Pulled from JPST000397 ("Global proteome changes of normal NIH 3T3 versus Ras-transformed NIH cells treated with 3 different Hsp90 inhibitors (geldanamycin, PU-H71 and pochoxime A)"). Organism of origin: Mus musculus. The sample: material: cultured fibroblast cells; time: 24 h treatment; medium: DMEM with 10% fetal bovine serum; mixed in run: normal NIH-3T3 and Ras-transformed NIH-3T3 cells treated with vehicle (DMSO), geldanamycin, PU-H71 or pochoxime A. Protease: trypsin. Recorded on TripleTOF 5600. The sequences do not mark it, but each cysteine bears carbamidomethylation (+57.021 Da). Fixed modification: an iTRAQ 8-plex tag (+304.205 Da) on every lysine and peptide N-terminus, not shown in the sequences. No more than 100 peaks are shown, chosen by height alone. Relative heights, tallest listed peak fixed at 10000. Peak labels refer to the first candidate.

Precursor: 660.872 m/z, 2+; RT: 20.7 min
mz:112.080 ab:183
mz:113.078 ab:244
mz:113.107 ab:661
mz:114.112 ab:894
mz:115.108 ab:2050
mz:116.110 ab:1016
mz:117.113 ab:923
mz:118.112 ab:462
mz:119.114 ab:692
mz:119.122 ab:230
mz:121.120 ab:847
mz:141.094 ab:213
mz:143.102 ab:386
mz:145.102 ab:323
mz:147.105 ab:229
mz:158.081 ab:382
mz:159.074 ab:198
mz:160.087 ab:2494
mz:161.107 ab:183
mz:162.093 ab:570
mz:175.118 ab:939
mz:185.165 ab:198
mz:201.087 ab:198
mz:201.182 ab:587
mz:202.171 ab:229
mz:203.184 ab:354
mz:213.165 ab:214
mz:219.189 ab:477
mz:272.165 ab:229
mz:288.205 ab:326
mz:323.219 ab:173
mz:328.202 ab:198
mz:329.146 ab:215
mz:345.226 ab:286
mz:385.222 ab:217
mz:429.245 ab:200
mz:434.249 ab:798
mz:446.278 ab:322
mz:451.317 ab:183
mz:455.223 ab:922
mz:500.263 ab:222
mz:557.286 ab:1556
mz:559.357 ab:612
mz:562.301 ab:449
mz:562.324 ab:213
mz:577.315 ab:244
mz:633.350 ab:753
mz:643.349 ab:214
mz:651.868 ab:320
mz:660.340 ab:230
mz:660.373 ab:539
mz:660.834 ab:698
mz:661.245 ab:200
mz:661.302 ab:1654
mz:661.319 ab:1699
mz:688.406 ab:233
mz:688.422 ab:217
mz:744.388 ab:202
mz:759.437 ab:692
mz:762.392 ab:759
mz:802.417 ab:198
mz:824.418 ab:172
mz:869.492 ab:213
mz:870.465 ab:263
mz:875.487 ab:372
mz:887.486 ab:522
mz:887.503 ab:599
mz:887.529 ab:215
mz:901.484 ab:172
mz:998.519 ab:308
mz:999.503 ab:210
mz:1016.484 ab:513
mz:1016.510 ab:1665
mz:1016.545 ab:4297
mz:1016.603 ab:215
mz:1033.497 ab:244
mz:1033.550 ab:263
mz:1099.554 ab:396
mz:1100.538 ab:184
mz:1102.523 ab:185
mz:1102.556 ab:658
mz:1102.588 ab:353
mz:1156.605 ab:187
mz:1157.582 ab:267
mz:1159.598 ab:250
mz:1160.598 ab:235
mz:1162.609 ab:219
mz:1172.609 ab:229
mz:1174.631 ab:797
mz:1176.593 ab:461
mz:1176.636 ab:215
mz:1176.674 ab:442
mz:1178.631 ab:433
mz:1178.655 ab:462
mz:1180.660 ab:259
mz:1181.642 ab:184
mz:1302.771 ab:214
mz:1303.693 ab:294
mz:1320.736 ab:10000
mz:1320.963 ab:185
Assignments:
175.118	y1+ +R
288.205	y2+ +L
345.226	y3+ +G
446.278	y4+ +T
559.357	y5+ +L
688.406	y6+ +E
759.437	y7+ +A
887.486	y8+ +Q
434.249	b1+ +E
562.324	b2+ +Q
633.350	b3+ +A
762.392	b4+ +E
875.487	b5+ +L
1033.550	b7+ +TG
328.202	y3-NH3+
429.245	y4-NH3+
869.492	y8-H2O+
870.465	y8-NH3+
744.388	b4-H2O+
1016.510	b7-NH3+
651.868	precursor-H2O++
329.146	internal QAE
113.107	reporter
114.112	reporter
115.108	reporter
116.110	reporter
117.113	reporter
118.112	reporter
119.114	reporter
119.122	reporter
121.120	reporter
Match: EQAELTGLR, 99%
Formula: C49[13C]7H97N16[15N]O19 | Calculated monoisotopic mass: 1319.7352 Da | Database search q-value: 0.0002 | Taxon: Mus musculus | Neutral mass: 1319.729 Da